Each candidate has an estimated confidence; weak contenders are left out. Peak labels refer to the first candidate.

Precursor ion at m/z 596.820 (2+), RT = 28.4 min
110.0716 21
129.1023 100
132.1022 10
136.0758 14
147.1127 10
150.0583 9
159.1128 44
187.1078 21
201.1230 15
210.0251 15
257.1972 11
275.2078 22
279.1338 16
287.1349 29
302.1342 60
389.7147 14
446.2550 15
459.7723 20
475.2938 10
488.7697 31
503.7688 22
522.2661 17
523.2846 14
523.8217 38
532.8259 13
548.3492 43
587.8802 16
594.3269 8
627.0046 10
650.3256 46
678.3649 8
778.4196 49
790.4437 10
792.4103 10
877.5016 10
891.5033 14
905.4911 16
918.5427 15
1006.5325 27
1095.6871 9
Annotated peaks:
279.1338,y2 +PY
522.2661,y4 +SR
650.3256,y5 +Q
778.4196,y6 +K
389.7147,y6^2
891.5033,y7 +I
446.2550,y7^2
1006.5325,y8 +D
503.7688,y8^2
187.1078,b2 +SV
302.1342,b3 +D
159.1128,a2
136.0758,immonium Y
Candidate: SVDIKQSRPY
Estimated confidence: 99%
Chemical formula: C52H85N15O17; Calculated mass: 1191.6248 Da; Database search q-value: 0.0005; Protein match: WD repeat-containing protein 1 (WDR1, O75083); Protein positions: 151-160; Taxon: Homo sapiens; Residues the ladder does not order: S1-V2, S7-R8, P9-Y10

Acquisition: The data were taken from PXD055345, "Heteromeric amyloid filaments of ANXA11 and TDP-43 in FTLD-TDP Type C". The sample is from Homo sapiens. The sample: material: prefrontal cortex, sarkosyl-insoluble filament extract; clinical group: FTLD-TDP type C; extract: sarkosyl-insoluble, chymotrypsin digest; fraction: 2. Proteins were proteolysed with chymotrypsin. Mass spectrometer Q Exactive Plus, fragmentation HCD.